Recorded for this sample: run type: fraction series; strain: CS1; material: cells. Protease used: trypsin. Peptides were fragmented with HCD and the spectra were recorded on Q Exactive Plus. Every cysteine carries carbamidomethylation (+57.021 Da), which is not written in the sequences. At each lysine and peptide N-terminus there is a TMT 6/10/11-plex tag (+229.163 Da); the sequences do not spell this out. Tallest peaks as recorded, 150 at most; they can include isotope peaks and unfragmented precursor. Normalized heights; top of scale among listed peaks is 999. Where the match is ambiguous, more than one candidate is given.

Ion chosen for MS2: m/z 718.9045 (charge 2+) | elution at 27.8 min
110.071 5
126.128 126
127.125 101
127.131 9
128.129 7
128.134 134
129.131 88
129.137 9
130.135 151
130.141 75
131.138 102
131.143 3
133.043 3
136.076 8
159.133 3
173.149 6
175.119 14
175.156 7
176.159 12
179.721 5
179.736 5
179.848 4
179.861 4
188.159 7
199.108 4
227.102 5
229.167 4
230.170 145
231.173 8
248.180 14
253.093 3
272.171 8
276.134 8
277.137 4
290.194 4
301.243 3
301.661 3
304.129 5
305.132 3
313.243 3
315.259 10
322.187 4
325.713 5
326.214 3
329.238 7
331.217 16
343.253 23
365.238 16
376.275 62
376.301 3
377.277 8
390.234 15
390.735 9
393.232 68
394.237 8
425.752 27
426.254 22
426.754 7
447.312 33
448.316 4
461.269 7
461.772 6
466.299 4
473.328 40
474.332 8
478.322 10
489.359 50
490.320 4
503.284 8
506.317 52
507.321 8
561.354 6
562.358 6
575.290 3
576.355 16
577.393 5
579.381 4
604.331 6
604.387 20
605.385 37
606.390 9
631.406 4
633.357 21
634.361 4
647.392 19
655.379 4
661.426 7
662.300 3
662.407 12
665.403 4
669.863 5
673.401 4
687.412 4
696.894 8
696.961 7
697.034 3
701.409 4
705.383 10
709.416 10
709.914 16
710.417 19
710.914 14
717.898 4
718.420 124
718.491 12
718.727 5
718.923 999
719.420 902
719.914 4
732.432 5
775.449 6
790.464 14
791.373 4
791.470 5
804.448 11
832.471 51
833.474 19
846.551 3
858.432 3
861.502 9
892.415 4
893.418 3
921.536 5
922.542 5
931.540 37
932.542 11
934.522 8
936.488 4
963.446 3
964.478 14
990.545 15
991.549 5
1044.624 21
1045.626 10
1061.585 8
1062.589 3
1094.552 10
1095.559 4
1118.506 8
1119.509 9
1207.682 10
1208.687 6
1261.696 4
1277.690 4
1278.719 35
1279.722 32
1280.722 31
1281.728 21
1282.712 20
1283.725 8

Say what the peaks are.
y1 376.28, y2 473.33, y3 633.36, y4 732.43, y6 934.52, y7 1094.55, b1 343.25, b2 503.28, b3 604.33, b4 705.38, b5 804.45, b6 964.48, a1 315.26, a6 936.49, imm. C(cam) 133.04, cleaved tag 230.17, tag reporter 126.13, tag reporter 127.13, tag reporter 127.13, tag reporter 128.13, tag reporter 128.13, tag reporter 129.13, tag reporter 129.14, tag reporter 130.14, tag reporter 130.14, tag reporter 131.14, tag reporter 131.14, cleaved tag 13C 231.17, y1 13C 377.28, y2 13C 474.33, y3 13C 634.36, y7 13C 1095.56

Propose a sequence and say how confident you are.
- LCTTVCPK (prob. 99%)

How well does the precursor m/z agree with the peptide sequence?
theoretical_mz=718.9039; error=+0.8 ppm.

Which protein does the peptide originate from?
(Fe-S)-binding protein (DQK91_04180, A0A6P1ZJV7), residues 16 to 23.